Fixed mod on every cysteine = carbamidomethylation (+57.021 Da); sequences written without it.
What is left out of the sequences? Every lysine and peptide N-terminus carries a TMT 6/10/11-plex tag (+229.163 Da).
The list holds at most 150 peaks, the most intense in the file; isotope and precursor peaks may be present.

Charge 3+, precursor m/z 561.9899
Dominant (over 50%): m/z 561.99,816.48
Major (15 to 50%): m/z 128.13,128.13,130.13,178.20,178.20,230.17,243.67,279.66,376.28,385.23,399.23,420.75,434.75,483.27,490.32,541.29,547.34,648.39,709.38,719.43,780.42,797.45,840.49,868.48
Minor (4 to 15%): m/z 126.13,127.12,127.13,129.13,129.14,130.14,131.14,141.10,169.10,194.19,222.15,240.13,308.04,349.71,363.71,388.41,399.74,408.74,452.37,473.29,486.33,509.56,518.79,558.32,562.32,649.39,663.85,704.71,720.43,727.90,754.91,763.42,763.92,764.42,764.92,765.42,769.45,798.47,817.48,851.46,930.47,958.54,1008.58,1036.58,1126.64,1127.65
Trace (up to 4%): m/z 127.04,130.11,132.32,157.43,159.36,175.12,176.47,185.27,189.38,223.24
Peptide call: GRDPAAAPATGNK
Estimated confidence: 99%
Mods: only the fixed ones
Formula: C66[13C]8H124N20[15N]2O22
Cleavages seen: 10 of 12
Peptide ends: one end was not made by the enzyme
Peaks accounted for: {"376.28": "y1 +K", "490.32": "y2 +N", "547.34": "y3 +G", "648.39": "y4 +T", "719.43": "y5 +A", "816.48": "y6 +P", "408.74": "y6++", "958.54": "y8 +AA", "1126.64": "y10 +PA", "222.15": "b2++ +GR", "558.32": "b3 +D", "279.66": "b3++", "363.71": "b5++ +PA", "797.45": "b6 +A", "399.23": "b6++", "868.48": "b7 +A", "434.75": "b7++", "483.27": "b8++ +P", "1036.58": "b9 +A", "518.79": "b9++", "473.29": "y2-NH3", "798.47": "y6-H2O", "399.74": "y6-H2O++", "541.29": "b3-NH3", "709.38": "b5-NH3", "780.42": "b6-NH3", "851.46": "b7-NH3", "769.45": "a6", "840.49": "a7", "1008.58": "a9", "561.99": "parent+++", "141.10": "internal PA-CO", "169.10": "internal PA", "240.13": "internal PAA", "230.17": "cleaved tag", "126.13": "reporter", "127.12": "reporter", "127.13": "reporter", "128.13": "reporter", "128.13": "reporter", "129.13": "reporter", "129.14": "reporter", "130.13": "reporter", "130.14": "reporter", "131.14": "reporter", "562.32": "parent+++ M+1", "649.39": "y4 M+1", "720.43": "y5 M+1", "817.48": "y6 M+1", "1127.65": "y10 M+1"}

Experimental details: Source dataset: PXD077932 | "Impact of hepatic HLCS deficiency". Sample organism: Mus musculus. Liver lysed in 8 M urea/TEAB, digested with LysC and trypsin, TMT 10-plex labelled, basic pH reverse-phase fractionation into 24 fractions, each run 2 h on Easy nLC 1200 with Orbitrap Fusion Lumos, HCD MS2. The sample: run type: fraction series; material: liver; genotype: Hlcs floxed; time: 24 h fasted; tmt mix: eGFP-injected control and iCre-injected Hlcs liver knockout; fraction: 16. Proteins were digested with trypsin. Acquired on Orbitrap Fusion Lumos with HCD.